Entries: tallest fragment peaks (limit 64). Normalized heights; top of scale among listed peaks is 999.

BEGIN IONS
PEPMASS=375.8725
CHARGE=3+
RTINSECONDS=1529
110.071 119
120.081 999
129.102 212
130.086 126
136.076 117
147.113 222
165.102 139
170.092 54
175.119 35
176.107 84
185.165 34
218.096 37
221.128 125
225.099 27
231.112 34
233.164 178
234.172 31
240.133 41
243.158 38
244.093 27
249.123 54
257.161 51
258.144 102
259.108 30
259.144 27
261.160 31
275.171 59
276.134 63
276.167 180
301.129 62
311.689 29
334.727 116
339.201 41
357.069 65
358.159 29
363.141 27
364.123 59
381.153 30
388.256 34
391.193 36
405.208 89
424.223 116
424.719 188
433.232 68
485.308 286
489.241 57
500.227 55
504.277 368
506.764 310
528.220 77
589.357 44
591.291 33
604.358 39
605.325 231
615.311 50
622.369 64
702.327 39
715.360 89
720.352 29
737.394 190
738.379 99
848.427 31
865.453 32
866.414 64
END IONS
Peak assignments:
y1 147.113
y2 275.171
y3 388.256
y4 485.308
y4^2 243.158
y5 622.369
y5^2 311.689
y6 737.394
y7 865.453
y7^2 433.232
y8^2 506.764
b2 261.160
y1-H2O 129.102
y1-NH3 130.086
y2-H2O 257.161
y2-NH3 258.144
y7-NH3 848.427
y7-H2O^2 424.223
y7-NH3^2 424.719
b6-H2O 720.352
a2 233.164
internal QD 244.093
internal FQ 276.134
internal PLQ 339.201
internal QDH 381.153
internal FQDH 528.220
H immonium 110.071
F immonium 120.081
Leading candidate: IFQDHPLQK 0.99
Mods: none | Calculated mass: 1124.5978 Da | Mass error: -1.9 ppm | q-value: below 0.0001 | Observed mass: 1124.596 Da

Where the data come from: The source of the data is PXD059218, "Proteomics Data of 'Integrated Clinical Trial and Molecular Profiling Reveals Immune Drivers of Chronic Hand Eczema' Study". The sample was taken from Homo sapiens. Experimental condition: material: skin. Proteins were subjected to digestion with trypsin. Recorded with HCD fragmentation (instrument: Orbitrap Exploris 480).